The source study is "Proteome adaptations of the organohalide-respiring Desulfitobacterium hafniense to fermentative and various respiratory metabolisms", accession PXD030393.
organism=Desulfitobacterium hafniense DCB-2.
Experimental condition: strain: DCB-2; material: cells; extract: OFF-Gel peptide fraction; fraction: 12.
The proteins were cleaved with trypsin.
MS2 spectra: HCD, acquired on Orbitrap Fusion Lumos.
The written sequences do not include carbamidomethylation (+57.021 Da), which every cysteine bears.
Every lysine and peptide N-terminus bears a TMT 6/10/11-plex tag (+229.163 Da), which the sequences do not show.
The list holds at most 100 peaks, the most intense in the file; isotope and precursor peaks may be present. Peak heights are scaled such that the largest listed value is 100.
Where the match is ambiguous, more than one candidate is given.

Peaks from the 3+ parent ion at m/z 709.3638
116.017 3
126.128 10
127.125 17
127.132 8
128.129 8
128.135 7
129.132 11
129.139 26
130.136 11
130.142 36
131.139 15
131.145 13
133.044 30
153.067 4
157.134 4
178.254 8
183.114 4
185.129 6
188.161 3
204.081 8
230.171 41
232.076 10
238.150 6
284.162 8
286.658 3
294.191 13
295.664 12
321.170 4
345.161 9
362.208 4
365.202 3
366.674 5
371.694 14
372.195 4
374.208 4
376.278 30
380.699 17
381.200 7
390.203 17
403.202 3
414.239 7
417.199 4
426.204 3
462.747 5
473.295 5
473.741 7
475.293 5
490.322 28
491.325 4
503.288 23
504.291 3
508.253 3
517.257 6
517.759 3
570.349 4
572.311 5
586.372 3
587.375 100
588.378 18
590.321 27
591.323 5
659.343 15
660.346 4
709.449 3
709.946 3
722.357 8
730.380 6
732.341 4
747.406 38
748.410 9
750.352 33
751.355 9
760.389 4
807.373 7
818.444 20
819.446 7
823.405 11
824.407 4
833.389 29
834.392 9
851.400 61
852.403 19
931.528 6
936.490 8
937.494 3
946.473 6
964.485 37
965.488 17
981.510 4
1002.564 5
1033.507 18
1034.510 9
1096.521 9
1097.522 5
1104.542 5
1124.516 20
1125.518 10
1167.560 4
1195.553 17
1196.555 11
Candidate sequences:
- CISCTLCALACPNK: 0.99
Explained intensity: 82%
Bonds covered: 13 of 13
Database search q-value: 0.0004
Neutral mass: 2125.070 Da
Fragment matches: 376.278 [y1], 490.322 [y2], 587.375 [y3], 294.191 [y3++], 747.406 [y4], 374.208 [y4++], 818.444 [y5], 931.528 [y6], 1002.564 [y7], 390.203 [b1], 503.288 [b2], 590.321 [b3], 750.352 [b4], 851.400 [b5], 964.485 [b6], 1124.516 [b7], 1195.553 [b8], 473.295 [y2-NH3], 570.349 [y3-NH3], 730.380 [y4-NH3], 572.311 [b3-H2O], 732.341 [b4-H2O], 833.389 [b5-H2O], 946.473 [b6-H2O], 362.208 [a1], 475.293 [a2], 722.357 [a4], 823.405 [a5], 936.490 [a6], 1096.521 [a7], 1167.560 [a8], 157.134 [AL-CO internal], 185.129 [AL internal], 204.081 [CA-CO internal], 232.076 [CA internal], 345.161 [LCA internal], 133.044 [Imm-C(cam)], 230.171 [tag ion], 126.128 [tag reporter], 127.125 [tag reporter], 127.132 [tag reporter], 128.129 [tag reporter], 128.135 [tag reporter], 129.132 [tag reporter], 129.139 [tag reporter], 130.136 [tag reporter], 130.142 [tag reporter], 131.139 [tag reporter], 131.145 [tag reporter], 491.325 [y2 M+1], 504.291 [b2 M+1], 588.378 [y3 M+1], 591.323 [b3 M+1], 748.410 [y4 M+1], 751.355 [b4 M+1], 819.446 [y5 M+1], 824.407 [a5 M+1], 834.392 [b5-H2O M+1], 852.403 [b5 M+1], 937.494 [a6 M+1], 965.488 [b6 M+1], 1097.522 [a7 M+1], 1125.518 [b7 M+1], 1196.555 [b8 M+1]